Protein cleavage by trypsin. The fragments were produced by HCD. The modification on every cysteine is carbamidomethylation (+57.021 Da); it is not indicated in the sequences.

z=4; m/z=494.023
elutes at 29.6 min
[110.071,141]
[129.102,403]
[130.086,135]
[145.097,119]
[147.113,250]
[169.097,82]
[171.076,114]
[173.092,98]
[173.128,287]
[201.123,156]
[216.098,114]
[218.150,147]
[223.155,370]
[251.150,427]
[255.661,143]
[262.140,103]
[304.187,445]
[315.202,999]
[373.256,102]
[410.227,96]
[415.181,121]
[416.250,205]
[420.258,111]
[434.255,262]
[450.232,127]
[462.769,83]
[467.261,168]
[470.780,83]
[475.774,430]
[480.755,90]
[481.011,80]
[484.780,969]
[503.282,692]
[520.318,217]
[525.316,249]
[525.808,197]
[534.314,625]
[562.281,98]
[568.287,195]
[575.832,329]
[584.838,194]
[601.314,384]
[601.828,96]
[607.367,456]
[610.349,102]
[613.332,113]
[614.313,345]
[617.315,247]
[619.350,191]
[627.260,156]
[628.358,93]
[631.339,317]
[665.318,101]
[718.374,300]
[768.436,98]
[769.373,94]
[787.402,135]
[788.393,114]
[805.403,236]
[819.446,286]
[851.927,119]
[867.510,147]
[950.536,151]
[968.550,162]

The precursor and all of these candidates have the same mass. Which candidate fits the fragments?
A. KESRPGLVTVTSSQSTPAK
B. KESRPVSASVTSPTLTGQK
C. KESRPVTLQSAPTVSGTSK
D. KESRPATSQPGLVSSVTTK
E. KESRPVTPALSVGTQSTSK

KESRPGLVTVTSSQSTPAK, option A. Matched b and y ions: 17 for A, 2 for B, 2 for C, 2 for D and 2 for E.

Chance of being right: 0.99
Peak identities:
| m/z | ion |
|---|---|
| 315.202 | y3 |
| 484.780 | b9(2+) |
| 503.282 | y5 |
| 534.314 | b10(2+) |
| 475.774 | b9-18(2+) |
| 129.102 | y1-18 |
| 614.313 | y6-17 |
| 575.832 | b11-18(2+) |
| 631.339 | y6 |
| 718.374 | y7 |
| 434.255 | b8(2+) |
| 147.113 | y1 |
| 805.403 | y8 |
| 416.250 | y4 |
| 584.838 | b11(2+) |
| 619.350 | b12-18(2+) |
| 968.550 | b9 |
| 201.123 | y2-17 |
| 950.536 | b9-18 |
| 218.150 | y2 |
| 867.510 | b8 |
| 130.086 | y1-17 |
| 216.098 | int SQ |
| 613.332 | y6-18 |
| 173.092 | b3(2+) |
| 768.436 | b7 |
| 628.358 | b12(2+) |
| 169.097 | int PA |